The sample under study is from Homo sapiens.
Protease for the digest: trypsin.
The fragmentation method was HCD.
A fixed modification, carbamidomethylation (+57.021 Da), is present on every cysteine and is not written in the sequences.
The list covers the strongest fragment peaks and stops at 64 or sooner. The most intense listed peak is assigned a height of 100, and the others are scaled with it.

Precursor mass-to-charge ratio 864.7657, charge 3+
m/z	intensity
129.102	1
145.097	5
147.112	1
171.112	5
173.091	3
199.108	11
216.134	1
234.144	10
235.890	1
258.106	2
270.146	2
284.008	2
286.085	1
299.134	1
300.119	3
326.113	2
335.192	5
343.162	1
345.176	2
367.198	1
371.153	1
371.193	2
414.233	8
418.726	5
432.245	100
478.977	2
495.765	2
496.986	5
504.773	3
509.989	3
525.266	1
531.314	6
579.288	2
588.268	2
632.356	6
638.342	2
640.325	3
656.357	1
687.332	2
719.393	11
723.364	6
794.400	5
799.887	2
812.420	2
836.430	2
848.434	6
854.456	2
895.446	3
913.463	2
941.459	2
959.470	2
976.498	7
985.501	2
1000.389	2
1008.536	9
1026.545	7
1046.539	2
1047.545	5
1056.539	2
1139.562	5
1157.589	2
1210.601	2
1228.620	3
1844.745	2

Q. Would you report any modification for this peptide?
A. Yes. Reportable: deamidation on Q19.

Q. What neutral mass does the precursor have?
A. The calculation (m/z − 1.00728) × 3 returns 2591.275 Da.

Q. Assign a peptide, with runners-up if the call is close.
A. TAPTPASSVTIMATDTAQQ(deam)STVPTSK
Confidence: 0.98

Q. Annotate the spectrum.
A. y1 at 147.112 | y2 at 234.144 | y3 at 335.192 | y4 at 432.245 | y5 at 531.314 | y6 at 632.356 | y7 at 719.393 | y8 at 848.434 | y9 at 976.498 | y10 at 1047.545 | y24(2+) at 1210.601 | b2 at 173.091 | b3 at 270.146 | b4 at 371.193 | b9 at 812.420 | b10 at 913.463 | b11 at 1026.545 | b12 at 1157.589 | b13 at 1228.620 | y1-H2O at 129.102 | y2-H2O at 216.134 | y4-H2O at 414.233 | y9-NH3 at 959.470 | b9-H2O at 794.400 | b10-H2O at 895.446 | b11-H2O at 1008.536 | b12-H2O at 1139.562 | a2 at 145.097 | internal PT-CO at 171.112 | internal PT at 199.108 | internal QQ(deam) at 258.106 | internal PASS at 343.162 | internal ASSV at 345.176 | internal APTP at 367.198